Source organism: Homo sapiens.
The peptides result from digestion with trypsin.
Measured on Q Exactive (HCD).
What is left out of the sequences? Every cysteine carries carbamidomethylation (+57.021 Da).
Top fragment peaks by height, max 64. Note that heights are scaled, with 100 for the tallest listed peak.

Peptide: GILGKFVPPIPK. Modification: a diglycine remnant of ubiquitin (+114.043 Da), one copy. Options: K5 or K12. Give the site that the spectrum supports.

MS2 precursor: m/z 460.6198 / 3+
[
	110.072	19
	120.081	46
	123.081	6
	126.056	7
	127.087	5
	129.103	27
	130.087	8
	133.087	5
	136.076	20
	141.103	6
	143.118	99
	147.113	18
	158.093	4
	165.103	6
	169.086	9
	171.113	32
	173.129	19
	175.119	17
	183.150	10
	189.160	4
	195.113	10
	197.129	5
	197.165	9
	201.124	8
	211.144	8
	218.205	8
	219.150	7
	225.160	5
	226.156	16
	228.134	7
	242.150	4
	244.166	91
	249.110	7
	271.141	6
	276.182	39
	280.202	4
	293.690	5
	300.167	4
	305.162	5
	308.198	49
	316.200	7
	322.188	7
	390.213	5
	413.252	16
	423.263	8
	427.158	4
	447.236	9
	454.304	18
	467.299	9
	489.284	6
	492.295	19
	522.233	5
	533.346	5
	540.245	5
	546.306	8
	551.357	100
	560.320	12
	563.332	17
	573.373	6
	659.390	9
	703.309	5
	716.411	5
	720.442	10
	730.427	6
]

The peptide is GILGK(+114.04)FVPPIPK; the site is K5. Putting the modification on K5 matches y2 at 244.166, y5(2+) at 276.182 and y5 at 551.357; putting it on K12 does not.

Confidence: confident, 99%
Peak identities: 551.357 is y5; 143.118 is a2; 244.166 is y2; 308.198 is internal PPI; 120.081 is imm(F); 276.182 is y5(2+); 171.113 is b2; 129.103 is y1-H2O; 454.304 is y4; 147.113 is y1; 413.252 is internal LGK(+114.04); 226.156 is y2-H2O; 560.320 is internal LGK(+114.04)F; 195.113 is internal PP; 183.150 is internal PI-CO; 447.236 is internal GK(+114.04)F; 130.087 is y1-NH3; 211.144 is internal PI; 546.306 is internal GK(+114.04)FV; 730.427 is b6; 489.284 is internal K(+114.04)FV; 197.129 is internal VP; 390.213 is internal K(+114.04)F; 300.167 is internal GK(+114.04)